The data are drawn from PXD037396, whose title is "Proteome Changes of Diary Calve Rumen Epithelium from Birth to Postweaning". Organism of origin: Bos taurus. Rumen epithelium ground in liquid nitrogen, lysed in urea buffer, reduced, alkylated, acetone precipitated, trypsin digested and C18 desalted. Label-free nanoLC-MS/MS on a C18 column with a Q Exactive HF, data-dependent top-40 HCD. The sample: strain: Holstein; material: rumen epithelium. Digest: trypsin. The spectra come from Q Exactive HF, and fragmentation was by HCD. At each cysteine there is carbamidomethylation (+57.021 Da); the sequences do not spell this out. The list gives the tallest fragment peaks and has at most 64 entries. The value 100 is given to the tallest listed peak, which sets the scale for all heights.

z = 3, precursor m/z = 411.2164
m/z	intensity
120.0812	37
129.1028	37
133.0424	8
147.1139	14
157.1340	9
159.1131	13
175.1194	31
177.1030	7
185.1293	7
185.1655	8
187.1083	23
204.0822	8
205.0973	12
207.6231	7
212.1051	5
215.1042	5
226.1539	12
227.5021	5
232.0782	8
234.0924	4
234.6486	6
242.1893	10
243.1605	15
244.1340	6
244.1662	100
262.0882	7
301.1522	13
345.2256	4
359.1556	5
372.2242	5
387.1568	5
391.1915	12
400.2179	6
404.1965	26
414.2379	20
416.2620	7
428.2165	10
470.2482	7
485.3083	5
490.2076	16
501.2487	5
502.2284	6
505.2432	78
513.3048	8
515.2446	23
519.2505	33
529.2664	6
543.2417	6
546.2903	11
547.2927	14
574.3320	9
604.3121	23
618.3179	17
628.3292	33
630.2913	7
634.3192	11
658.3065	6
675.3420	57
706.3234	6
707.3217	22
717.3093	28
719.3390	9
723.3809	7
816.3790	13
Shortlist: {"IKGDVDVTCPK": "99%"}
Calculated monoisotopic mass: 1230.6278 Da
Share of listed intensity explained: 42%
Cleavages seen: 8 of 10
Order not shown by the fragments: I1-K2, G3-D4
What each peak is: 129.10 [y1-18]; 133.04 [C(cam) immonium]; 147.11 [y1]; 207.62 [b4^2]; 226.15 [y2-18]; 242.19 [b2]; 244.17 [y2]; 301.15 [internal-KGD]; 400.22 [internal-KGDV]; 404.20 [y3]; 414.24 [b4]; 485.31 [a5]; 505.24 [y4]; 513.30 [b5]; 604.31 [y5]; 628.33 [b6]; 719.34 [y6]